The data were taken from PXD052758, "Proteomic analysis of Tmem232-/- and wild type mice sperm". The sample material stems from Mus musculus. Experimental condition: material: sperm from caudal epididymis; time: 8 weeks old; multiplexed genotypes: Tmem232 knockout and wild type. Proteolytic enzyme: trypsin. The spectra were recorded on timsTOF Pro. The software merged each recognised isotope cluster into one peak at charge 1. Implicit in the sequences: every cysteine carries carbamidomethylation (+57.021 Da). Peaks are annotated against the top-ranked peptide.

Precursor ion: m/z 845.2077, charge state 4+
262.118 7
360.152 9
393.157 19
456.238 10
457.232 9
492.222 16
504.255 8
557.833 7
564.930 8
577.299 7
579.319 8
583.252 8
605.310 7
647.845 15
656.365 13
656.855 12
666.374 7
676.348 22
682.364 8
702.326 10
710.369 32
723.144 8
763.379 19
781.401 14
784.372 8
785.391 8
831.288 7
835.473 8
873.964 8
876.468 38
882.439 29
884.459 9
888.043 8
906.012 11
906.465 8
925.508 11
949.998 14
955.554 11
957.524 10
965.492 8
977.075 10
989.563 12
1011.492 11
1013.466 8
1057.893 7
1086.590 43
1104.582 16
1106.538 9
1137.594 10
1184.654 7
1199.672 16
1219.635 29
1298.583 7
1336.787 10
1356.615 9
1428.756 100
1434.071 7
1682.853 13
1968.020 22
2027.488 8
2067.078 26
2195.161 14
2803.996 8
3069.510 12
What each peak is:
y5 579.319
b12-NH3²⁺ 647.845
b12²⁺ 656.365
y6 710.369
y7-H2O 763.379
y7 781.401
y8 882.439
y9 1011.492
y15 1682.853
y18 1968.020
y19 2067.078
y20 2195.161
ID: KSALLDSIQNLQVALTSKQQSLETAMSFVAR
Certainty: fairly confident, 90%
Molecular formula: C146H249N41O48S
Bond coverage: 9 of 30
Protein's organism: Mus musculus
Measured neutral mass: 3376.802 Da